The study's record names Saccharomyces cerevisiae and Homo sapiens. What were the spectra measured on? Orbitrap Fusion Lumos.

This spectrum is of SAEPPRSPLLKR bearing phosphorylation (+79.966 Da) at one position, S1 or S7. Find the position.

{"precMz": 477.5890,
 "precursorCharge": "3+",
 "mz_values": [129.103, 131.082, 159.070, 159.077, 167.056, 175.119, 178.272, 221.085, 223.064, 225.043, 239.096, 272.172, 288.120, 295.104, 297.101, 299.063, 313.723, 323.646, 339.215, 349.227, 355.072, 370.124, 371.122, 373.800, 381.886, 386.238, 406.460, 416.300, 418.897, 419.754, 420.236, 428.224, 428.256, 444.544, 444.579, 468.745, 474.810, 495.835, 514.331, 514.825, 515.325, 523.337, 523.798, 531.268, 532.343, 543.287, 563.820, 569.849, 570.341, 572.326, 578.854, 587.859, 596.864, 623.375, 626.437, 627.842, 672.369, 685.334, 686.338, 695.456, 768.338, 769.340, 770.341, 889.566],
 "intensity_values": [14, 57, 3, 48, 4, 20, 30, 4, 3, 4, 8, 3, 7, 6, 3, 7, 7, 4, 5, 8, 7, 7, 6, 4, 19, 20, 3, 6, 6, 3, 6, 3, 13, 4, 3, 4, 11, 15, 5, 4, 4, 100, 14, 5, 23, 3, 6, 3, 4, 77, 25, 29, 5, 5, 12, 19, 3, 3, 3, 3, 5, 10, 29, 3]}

The modification must be on S7, not on S1, to fit b2 at 159.077, y8^2 at 523.798 and y9^2 at 572.326. The answer is S7, corresponding to SAEPPRS[Phospho]PLLKR.

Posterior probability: 99%
Peak labels: 131.082 = a2, 159.077 = b2, 175.119 = y1, 288.120 = b3, 313.723 = y5^2, 381.886 = y9^3, 416.300 = y3, 474.810 = y8-H3PO4^2, 523.337 = y9-H3PO4^2, 523.798 = y8^2, 572.326 = y9^2, 587.859 = y10-H3PO4^2, 623.375 = y11-H3PO4^2, 626.437 = y5, 627.842 = y10-H2O^2, 672.369 = y11^2, 695.456 = y6-H3PO4